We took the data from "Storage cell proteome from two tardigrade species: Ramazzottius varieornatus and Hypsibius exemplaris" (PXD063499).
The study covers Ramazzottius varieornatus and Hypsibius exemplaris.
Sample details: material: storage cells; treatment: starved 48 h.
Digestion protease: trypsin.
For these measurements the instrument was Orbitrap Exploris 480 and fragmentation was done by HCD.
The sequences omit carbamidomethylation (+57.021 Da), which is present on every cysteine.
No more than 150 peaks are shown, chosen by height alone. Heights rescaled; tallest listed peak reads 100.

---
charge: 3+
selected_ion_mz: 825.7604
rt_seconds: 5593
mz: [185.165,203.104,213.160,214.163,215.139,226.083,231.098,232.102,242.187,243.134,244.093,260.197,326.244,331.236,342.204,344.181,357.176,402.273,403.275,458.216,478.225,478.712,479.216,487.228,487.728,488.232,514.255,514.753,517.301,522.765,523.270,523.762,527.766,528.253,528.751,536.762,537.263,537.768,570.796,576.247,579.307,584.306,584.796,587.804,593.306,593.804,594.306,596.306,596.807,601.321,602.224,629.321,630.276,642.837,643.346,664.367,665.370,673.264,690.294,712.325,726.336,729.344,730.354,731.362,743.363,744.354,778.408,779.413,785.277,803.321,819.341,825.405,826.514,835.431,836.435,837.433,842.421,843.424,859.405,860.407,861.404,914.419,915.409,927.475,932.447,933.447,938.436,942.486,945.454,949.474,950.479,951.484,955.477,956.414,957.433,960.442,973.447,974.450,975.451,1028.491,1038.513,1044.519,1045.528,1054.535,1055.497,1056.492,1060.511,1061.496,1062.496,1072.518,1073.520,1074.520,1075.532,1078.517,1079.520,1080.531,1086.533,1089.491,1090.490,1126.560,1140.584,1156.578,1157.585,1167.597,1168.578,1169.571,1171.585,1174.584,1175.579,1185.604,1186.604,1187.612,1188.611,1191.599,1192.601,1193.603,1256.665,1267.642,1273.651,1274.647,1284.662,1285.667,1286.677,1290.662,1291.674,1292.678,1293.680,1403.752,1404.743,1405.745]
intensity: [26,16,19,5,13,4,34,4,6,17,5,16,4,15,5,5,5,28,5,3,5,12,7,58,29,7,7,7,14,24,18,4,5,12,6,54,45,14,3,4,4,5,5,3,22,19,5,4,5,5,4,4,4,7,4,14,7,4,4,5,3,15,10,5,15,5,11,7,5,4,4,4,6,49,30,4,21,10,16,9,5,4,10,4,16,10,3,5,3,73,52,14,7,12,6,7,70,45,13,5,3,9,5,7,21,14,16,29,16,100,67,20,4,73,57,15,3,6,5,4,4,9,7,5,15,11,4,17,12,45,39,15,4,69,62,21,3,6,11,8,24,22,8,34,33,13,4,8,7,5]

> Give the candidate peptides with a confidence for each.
{"TEIKEEENVLVLENGNFDAALK": "99%"}

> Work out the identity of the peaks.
{"260.197": "y2", "331.236": "y3", "402.273": "y4", "517.301": "y5", "664.367": "y6", "778.408": "y7", "835.431": "y8", "949.474": "y9", "1078.517": "y10", "1191.599": "y11", "596.306": "y11²⁺", "1290.662": "y12", "1403.752": "y13", "231.098": "b2", "344.181": "b3", "601.321": "b5", "859.405": "b7", "973.447": "b8", "487.228": "b8²⁺", "1072.518": "b9", "536.762": "b9²⁺", "1185.604": "b10", "593.306": "b10²⁺", "1284.662": "b11", "642.837": "b11²⁺", "242.187": "y2-H2O", "932.447": "y9-NH3", "1060.511": "y10-H2O", "1061.496": "y10-NH3", "1174.584": "y11-NH3", "1273.651": "y12-NH3", "357.176": "b6-NH3²⁺", "956.414": "b8-NH3", "478.225": "b8-H2O²⁺", "478.712": "b8-NH3²⁺", "1055.497": "b9-NH3", "528.253": "b9-NH3²⁺", "1167.597": "b10-H2O", "1168.578": "b10-NH3", "584.306": "b10-H2O²⁺", "584.796": "b10-NH3²⁺", "1267.642": "b11-NH3", "1028.491": "b18-H2O²⁺", "1156.578": "b21-NH3²⁺", "203.104": "a2", "945.454": "a8", "1044.519": "a9", "185.165": "internal VL-CO", "213.160": "internal VL", "215.139": "internal EI-CO", "226.083": "internal EN-H2O", "243.134": "internal EI", "244.093": "internal EN", "326.244": "internal LVL", "342.204": "internal VLE", "214.163": "internal VL 13C", "232.102": "b2 13C", "403.275": "y4 13C", "479.216": "b8-NH3²⁺ 13C", "487.728": "b8²⁺ 13C", "488.232": "b8²⁺ 13C2", "528.751": "b9-NH3²⁺ 13C", "537.263": "b9²⁺ 13C", "537.768": "b9²⁺ 13C2", "593.804": "b10²⁺ 13C", "594.306": "b10²⁺ 13C2", "596.807": "y11²⁺ 13C", "665.370": "y6 13C", "779.413": "y7 13C", "836.435": "y8 13C", "837.433": "y8 13C2", "860.407": "b7 13C", "861.404": "b7 13C2", "933.447": "y9-NH3 13C", "950.479": "y9 13C", "951.484": "y9 13C2", "974.450": "b8 13C", "975.451": "b8 13C2", "1045.528": "a9 13C", "1056.492": "b9-NH3 13C", "1062.496": "y10-NH3 13C", "1073.520": "b9 13C", "1074.520": "b9 13C2", "1075.532": "b9 13C3", "1079.520": "y10 13C", "1080.531": "y10 13C2", "1169.571": "b10-NH3 13C", "1175.579": "y11-NH3 13C", "1186.604": "b10 13C", "1187.612": "b10 13C2", "1188.611": "b10 13C3", "1192.601": "y11 13C", "1193.603": "y11 13C2", "1274.647": "y12-NH3 13C", "1285.667": "b11 13C", "1286.677": "b11 13C2", "1291.674": "y12 13C", "1292.678": "y12 13C2", "1293.680": "y12 13C3"}

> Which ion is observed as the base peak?
The identity of the m/z 1072.518 peak is b9: the first 9 residues (TEIKEEENV), charge 1+.

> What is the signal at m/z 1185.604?
m/z 1185.604 corresponds to b10, i.e. the first 10 residues (TEIKEEENVL), charge 1+.

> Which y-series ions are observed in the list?
y2, y3, y4, y5, y6, y7, y8, y9, y10, y11, y12 and y13.